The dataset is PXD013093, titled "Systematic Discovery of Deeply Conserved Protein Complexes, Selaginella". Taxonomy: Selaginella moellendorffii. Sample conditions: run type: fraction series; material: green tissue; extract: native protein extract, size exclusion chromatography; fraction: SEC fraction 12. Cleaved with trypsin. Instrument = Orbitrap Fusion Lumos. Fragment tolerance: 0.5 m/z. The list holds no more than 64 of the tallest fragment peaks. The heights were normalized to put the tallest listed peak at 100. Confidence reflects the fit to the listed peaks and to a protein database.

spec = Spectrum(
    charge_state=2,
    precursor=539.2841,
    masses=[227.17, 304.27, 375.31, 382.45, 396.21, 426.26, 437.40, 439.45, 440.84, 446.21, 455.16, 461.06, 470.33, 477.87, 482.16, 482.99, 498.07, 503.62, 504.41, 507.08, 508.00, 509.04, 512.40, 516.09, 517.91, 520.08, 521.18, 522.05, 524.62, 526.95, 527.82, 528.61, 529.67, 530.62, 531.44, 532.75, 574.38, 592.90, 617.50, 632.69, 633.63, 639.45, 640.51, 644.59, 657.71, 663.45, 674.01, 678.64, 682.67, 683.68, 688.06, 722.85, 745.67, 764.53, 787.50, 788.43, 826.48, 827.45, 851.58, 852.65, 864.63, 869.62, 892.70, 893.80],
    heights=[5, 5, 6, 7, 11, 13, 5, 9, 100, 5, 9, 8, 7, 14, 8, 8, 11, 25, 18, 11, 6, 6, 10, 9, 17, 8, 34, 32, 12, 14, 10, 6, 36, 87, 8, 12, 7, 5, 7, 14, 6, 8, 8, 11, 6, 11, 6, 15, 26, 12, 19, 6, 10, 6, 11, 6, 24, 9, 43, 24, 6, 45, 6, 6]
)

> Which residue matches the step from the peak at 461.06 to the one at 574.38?
A difference of 113.32 is observed; it matches leucine or isoleucine (L/I), residue mass 113.08.

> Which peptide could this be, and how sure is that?
LISM(ox)IEAER (near certain)

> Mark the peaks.
227.17 b2, 304.27 y2, 375.31 y3, 426.26 y7(2+), 461.06 b4, 482.99 y8(2+), 530.62 parent-H2O(2+), 574.38 b5, 617.50 y5, 764.53 y6, 851.58 y7, 852.65 y7 M+1

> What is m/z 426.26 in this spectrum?
m/z 426.26, ion y7(2+), the last 7 residues (SMIEAER), charge 2+.